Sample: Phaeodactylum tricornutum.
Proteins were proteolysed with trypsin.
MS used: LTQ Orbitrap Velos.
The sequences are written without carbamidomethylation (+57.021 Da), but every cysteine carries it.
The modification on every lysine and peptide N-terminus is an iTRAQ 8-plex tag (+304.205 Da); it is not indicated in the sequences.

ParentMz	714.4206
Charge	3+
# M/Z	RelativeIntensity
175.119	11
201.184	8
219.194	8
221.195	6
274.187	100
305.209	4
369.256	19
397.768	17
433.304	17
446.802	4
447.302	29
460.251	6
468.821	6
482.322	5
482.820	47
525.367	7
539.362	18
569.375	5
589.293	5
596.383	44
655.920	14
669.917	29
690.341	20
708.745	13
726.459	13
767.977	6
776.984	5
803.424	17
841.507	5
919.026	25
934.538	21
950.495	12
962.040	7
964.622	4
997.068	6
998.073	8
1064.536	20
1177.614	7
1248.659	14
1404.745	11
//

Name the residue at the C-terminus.
Residue: arginine (R).

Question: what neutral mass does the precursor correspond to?
With 1.00728 as the proton mass, (m/z − 1.00728) × 3 = 2140.240 Da.

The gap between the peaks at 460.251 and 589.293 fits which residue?
Here the gap is 129.042, a match for glutamate (E) with its residue mass of 129.043.

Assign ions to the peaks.
175.119 y_1 +R; 274.187 y_2 +V; 460.251 y_4 +AD; 589.293 y_5 +E; 690.341 y_6 +T; 803.424 y_7 +L; 950.495 y_8 +F; 1064.536 y_9 +N; 1177.614 y_10 +I; 1248.659 y_11 +A; 1404.745 y_13 +GV; 369.256 b_1²⁺ +K; 397.768 b_2²⁺ +G; 447.302 b_3²⁺ +V; 964.622 b_4 +A; 482.820 b_4²⁺; 539.362 b_5²⁺ +I; 596.383 b_6²⁺ +N; 669.917 b_7²⁺ +F; 726.459 b_8²⁺ +L; 776.984 b_9²⁺ +T; 841.507 b_10²⁺ +E; 934.538 b_12²⁺ +AD; 767.977 b_9-H2O²⁺; 708.745 precursor-NH3³⁺; 305.209 tag ion

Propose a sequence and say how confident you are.
KGVAINFLTEADVR
How sure: high

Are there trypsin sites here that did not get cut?
Uncut after K1; total 1.

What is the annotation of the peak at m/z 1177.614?
Identity of m/z 1177.614: y_10 - the last 10 residues (INFLTEADVR), charge 1+.

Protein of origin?
RNA helicase (PTTT1_LOCUS44432, A0A8J9X627), residues 288 to 301.